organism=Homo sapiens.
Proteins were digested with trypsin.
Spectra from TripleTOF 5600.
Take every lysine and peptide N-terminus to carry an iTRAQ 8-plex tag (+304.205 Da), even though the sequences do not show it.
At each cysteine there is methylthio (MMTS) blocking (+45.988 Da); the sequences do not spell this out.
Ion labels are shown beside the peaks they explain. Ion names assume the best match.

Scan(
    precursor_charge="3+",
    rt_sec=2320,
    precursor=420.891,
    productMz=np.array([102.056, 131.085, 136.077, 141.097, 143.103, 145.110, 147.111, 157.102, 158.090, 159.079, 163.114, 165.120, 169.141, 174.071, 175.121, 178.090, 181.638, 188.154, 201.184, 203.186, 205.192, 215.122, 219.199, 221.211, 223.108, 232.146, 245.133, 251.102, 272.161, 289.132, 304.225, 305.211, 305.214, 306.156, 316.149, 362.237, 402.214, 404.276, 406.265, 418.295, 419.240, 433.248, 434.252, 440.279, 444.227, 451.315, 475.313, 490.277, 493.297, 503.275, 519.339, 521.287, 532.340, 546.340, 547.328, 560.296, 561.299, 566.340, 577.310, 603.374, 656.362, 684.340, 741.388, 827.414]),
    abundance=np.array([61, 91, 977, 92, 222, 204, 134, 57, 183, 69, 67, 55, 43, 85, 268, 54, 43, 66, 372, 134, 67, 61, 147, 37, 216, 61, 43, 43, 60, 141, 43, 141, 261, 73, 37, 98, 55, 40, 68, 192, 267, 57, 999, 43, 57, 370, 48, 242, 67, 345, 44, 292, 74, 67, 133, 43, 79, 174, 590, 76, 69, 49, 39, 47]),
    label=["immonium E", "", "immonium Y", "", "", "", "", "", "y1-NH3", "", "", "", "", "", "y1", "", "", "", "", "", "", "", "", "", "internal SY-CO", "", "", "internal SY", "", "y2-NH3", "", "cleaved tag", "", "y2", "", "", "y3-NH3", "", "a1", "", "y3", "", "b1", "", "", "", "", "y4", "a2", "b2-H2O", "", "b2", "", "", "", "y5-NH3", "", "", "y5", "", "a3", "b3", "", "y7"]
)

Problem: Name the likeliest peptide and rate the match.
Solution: ESYSALMR [high]